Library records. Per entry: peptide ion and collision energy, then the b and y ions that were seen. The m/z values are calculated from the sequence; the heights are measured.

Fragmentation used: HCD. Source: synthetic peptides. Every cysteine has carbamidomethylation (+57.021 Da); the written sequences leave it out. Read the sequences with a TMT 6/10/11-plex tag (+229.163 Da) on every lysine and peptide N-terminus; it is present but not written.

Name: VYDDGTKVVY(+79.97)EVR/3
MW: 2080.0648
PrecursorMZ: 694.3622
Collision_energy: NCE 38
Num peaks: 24
175.119 74 y1
274.187 100 y2
329.239 42 b1
403.230 4 y3
492.302 11 b2
601.331 7 y7++
607.329 38 b3
619.345 33 b7++
646.260 9 y4
651.855 3 y8++
668.879 34 b8++
680.365 83 y9++
718.414 24 b9++
722.356 57 b4
737.879 25 y10++
745.328 10 y5
779.377 3 b5
795.392 5 y11++
839.928 10 b10++
844.396 10 y6
876.924 15 y12++
880.425 3 b6
904.450 28 b11++
953.984 22 b12++

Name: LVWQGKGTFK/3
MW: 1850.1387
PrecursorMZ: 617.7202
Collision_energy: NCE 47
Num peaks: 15
343.254 100 b1
376.276 28 y1
442.323 54 b2
523.344 14 y2
548.350 4 y6++
612.379 3 y7++
624.392 5 y3
628.402 10 b3
681.413 21 y4
705.419 4 y8++
738.442 3 b9++
754.953 3 y9++
756.461 7 b4
813.482 4 b5
1095.693 2 y6

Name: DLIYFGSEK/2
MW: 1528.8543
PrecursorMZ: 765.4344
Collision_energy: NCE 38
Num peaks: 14
345.197 100 b1
376.276 48 y1
458.281 96 b2
505.318 14 y2
571.365 92 b3
592.350 14 y3
649.372 57 y4
734.429 46 b4
796.440 55 y5
881.497 21 b5
938.518 11 b6
959.504 68 y6
1072.588 19 y7
1185.672 15 y8

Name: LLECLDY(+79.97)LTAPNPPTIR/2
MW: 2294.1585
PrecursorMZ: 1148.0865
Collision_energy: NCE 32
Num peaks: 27
175.119 31 y1
288.203 7 y2
343.254 62 b1
389.251 2 y3
456.338 44 b2
486.303 7 y4
583.356 100 y5
585.381 55 b3
697.399 5 y6
745.412 20 b4
794.452 81 y7
858.496 16 b5
865.489 24 y8
966.537 18 y9
973.523 45 b6
1079.621 10 y10
1216.552 14 b7
1322.650 22 y11
1329.636 14 b8
1430.684 8 b9
1437.677 9 y12
1501.721 21 b10
1550.761 6 y13
1710.792 7 y14
1712.817 13 b12
1839.835 3 y15
1952.919 5 y16

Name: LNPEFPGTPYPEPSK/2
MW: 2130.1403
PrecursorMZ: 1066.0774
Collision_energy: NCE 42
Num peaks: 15
343.254 69 b1
376.276 36 y1
457.297 84 b2
463.308 12 y2
554.350 9 b3
560.361 100 y3
683.393 44 b4
689.403 5 y4
786.456 39 y5
830.461 14 b5
949.519 4 y6
984.535 2 b7
1046.572 7 y7
1085.583 2 b8
1301.694 1 y10

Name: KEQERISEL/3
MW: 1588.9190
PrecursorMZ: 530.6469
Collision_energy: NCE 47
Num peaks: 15
132.102 42 y1
261.145 1 y2
294.218 26 b1++
348.177 4 y3
358.739 69 b2++
422.768 69 b3++
461.261 3 y4
487.290 100 b4++
565.340 7 b5++
587.428 4 b1
617.362 21 y5
746.404 8 y6
874.463 15 y7
973.572 7 b4
1003.505 12 y8

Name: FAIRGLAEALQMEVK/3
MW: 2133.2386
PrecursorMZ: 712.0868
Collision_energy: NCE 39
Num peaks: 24
359.234 9 b4++
376.276 100 y1
387.745 3 b5++
448.276 10 b2
475.344 64 y2
479.805 7 b7++
544.327 55 b8++
561.360 9 b3
579.845 45 b9++
604.387 54 y3
636.387 31 b10++
700.417 67 b11++
735.427 58 y4
765.937 15 b12++
787.450 3 y12++
830.458 24 b13++
863.486 25 y5
879.992 13 b14++
976.570 7 y6
1047.607 6 y7
1087.646 7 b8
1158.683 6 b9
1271.767 6 b10
1399.826 4 b11

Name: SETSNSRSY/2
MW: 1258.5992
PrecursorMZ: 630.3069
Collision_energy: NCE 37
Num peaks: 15
182.081 35 y1
269.113 42 y2
317.202 30 b1
425.214 17 y3
446.245 50 b2
496.254 100 b7++
512.246 16 y4
539.770 45 b8++
547.292 44 b3
634.325 59 b4
713.321 15 y6
748.367 90 b5
814.369 80 y7
835.399 62 b6
943.412 38 y8

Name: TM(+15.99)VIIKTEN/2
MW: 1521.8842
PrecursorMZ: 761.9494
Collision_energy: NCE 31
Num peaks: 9
331.218 67 b1
580.878 33 b6++
690.406 33 b4
695.923 100 b8++
720.409 67 y4
803.490 33 b5
833.493 67 y5
946.577 67 y6
1045.646 33 y7

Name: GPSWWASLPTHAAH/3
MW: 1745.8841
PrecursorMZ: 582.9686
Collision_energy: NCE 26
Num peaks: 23
156.077 23 y1
227.114 2 y2
298.151 3 y3
317.159 29 y6++
373.701 6 y7++
417.217 7 y8++
435.210 6 y4
452.735 7 y9++
471.276 9 b3
536.258 4 y5
545.775 4 y10++
633.310 100 y6
657.356 60 b4
746.394 8 y7
760.896 3 b12++
796.415 9 b13++
833.426 27 y8
843.435 12 b5
904.464 18 y9
914.472 6 b6
1001.504 12 b7
1090.543 2 y10
1114.588 4 b8